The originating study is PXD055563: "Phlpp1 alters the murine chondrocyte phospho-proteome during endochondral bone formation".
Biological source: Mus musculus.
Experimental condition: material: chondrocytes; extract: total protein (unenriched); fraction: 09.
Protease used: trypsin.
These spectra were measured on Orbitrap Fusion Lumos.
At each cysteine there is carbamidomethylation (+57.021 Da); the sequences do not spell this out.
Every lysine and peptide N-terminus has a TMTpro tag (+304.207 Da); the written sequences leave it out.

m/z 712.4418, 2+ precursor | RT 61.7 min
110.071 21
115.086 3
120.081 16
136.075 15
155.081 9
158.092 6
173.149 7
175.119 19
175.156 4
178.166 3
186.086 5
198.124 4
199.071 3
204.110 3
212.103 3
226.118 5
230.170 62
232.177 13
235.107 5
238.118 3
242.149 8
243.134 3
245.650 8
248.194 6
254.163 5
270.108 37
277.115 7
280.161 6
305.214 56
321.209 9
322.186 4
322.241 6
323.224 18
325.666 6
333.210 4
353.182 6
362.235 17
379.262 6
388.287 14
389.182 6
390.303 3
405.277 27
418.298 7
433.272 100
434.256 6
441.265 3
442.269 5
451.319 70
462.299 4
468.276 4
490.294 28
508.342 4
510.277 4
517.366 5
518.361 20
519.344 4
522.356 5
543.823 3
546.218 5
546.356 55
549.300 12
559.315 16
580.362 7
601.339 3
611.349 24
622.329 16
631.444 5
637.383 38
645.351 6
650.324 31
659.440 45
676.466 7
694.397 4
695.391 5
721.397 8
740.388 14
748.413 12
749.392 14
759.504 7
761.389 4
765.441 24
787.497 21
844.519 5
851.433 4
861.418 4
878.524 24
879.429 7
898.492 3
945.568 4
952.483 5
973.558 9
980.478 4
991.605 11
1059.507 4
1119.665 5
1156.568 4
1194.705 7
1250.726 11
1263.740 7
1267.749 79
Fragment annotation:
b1	433.27
y1	451.32
tag ion	305.21
b2	546.36
b3	659.44
y3	637.38
a1	405.28
y5	878.52
y4	765.44
b4	787.50
a2	518.36
y4-NH3	748.41
y6	991.61
b6	973.56
y2	580.36
a4	759.50
b5	844.52
a3	631.44
a6	945.57
Proposed peptide: QILQGEK
Estimated probability: 99%
Mods: only the fixed ones
Chemical formula: C51[13C]14H112N12[15N]4O18
Theoretical neutral mass: 1422.8692 Da
Precursor error: -0.1 ppm
Intensity explained: 41%
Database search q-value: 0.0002
Protein match: Signal transducer and transcription activator 6 (Stat6, P52633)
Protein positions: 101-107
Species: Mus musculus
Residues whose order the peaks leave open: none